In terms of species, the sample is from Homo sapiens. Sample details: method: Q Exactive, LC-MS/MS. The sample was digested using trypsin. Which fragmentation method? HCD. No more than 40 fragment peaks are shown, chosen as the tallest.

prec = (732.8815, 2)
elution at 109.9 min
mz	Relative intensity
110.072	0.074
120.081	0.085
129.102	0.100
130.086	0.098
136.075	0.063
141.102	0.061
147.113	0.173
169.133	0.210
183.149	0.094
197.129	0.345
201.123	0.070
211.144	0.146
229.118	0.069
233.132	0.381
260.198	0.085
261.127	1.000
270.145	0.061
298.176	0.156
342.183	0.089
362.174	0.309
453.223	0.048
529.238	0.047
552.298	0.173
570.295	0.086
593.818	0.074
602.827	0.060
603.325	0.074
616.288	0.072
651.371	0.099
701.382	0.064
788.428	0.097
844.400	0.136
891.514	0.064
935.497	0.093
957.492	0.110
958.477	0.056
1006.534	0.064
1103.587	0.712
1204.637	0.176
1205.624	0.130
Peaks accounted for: 147.113 = y1 +K, 260.198 = y2 +L, 651.371 = y5 +YDI, 788.428 = y6 +H, 935.497 = y7 +F, 1006.534 = y8 +A, 1103.587 = y9 +P, 552.298 = y9^2, 1204.637 = y10 +T, 602.827 = y10^2, 261.127 = b2 +M[Oxidation]L, 362.174 = b3 +T, 129.102 = y1-H2O, 130.086 = y1-NH3, 593.818 = y10-H2O^2, 197.129 = b2-CH4SO, 298.176 = b3-CH4SO, 233.132 = a2, 201.123 = internal-DI-CO, 229.118 = internal-DI, 270.145 = internal-TPA, 453.223 = internal-PAFH, 529.238 = internal-HYDI, 616.288 = internal-PAFHY, 110.072 = imm H, 120.081 = imm F, 136.075 = imm Y, 603.325 = y10^2 13C
Likeliest peptide: M[Oxidation]LTPAFHYDILK, probability 0.99
Mods: oxidation on M1; Elemental formula: C69H105N15O18S; Precursor error: +0.1 ppm; Matched intensity: 80%; Protein match: Cytochrome P450 4A11 (CYP4A11, Q02928); Taxon: Homo sapiens; Stretches of unproven order: M1-L2, Y8-I10